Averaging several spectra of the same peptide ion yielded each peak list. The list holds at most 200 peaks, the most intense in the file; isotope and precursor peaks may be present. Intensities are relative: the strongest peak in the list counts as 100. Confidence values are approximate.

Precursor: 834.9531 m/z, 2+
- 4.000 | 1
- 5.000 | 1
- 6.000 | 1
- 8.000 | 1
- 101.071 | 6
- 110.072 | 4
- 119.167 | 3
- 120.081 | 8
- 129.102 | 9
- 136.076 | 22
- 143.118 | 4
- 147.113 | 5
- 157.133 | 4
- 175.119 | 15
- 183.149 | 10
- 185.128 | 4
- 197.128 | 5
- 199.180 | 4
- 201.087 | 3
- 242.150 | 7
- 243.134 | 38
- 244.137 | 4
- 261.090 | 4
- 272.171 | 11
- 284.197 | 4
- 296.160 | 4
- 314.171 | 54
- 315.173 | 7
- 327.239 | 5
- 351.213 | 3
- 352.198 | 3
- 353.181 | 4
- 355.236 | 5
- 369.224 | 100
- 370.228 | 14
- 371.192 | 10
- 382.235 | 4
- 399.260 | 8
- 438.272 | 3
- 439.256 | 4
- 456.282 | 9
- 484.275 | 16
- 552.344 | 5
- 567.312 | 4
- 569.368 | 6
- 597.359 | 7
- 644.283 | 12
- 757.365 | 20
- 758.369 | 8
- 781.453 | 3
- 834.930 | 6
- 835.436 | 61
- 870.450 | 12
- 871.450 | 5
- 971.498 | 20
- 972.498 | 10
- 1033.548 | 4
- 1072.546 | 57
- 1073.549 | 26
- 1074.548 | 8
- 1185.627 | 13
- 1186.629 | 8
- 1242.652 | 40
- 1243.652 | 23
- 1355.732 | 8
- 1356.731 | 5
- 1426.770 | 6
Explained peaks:
m/z 175.119: y1
m/z 272.171: y2
m/z 369.224: y3
m/z 644.283: y5
m/z 757.365: y6
m/z 870.450: y7
m/z 971.498: y8
m/z 1072.546: y9
m/z 1242.652: y11
m/z 1355.732: y12
m/z 1426.770: y13
m/z 243.134: b2
m/z 314.171: b3
m/z 484.275: b5
m/z 597.359: b6
m/z 351.213: y3-H2O
m/z 352.198: y3-NH3
m/z 296.160: b3-H2O
m/z 781.453: b8-H2O
m/z 456.282: a5
m/z 569.368: a6
m/z 157.133: internal AL-CO
m/z 185.128: internal AL
m/z 201.087: internal EA
m/z 242.150: internal ALG
m/z 284.197: internal LGI
m/z 355.236: internal ALGI
m/z 371.192: internal EALG
m/z 244.137: b2 13C
m/z 315.173: b3 13C
m/z 370.228: y3 13C
m/z 758.369: y6 13C
m/z 871.450: y7 13C
m/z 972.498: y8 13C
m/z 1073.549: y9 13C
m/z 1074.548: y9 13C2
m/z 1243.652: y11 13C
m/z 1356.731: y12 13C
Peptide: LEALGITTLLC(+57.02)DPPR
Reliability: very high
Theoretical neutral mass: 1667.8916 Da
Explained intensity: 74%
Backbone bonds with an ion: 12 of 14

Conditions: Sampled organism(s): Escherichia coli. MS2 fragmentation method: HCD.